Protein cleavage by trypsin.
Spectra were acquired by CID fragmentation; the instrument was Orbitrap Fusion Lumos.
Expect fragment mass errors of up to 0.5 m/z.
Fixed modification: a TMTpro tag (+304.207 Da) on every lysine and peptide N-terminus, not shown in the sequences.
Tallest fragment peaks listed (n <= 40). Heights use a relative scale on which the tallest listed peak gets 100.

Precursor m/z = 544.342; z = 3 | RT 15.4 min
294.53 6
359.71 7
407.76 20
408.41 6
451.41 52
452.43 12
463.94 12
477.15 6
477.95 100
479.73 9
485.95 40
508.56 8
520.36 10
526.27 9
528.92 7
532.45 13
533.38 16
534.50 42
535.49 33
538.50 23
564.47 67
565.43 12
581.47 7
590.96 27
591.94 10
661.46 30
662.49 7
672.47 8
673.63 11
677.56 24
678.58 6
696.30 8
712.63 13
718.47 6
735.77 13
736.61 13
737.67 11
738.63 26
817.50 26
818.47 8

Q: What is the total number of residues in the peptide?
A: Peptide length = 9 residues.

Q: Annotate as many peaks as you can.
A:
m/z 451.41: y1 +K
m/z 564.47: y2 +I
m/z 677.56: y3 +I
m/z 407.76: y4^2+ +H
m/z 485.95: y6^2+ +GV
m/z 661.46: b3 +LQD
m/z 718.47: b4 +G
m/z 359.71: b4^2+
m/z 817.50: b5 +V
m/z 477.95: b6^2+ +H
m/z 534.50: b7^2+ +I
m/z 590.96: b8^2+ +I
m/z 538.50: precursor-H2O^3+
m/z 452.43: y1 13C
m/z 565.43: y2 13C
m/z 662.49: b3 13C
m/z 678.58: y3 13C
m/z 818.47: b5 13C

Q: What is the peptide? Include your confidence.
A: LQDGVHIIK
Confidence: 0.99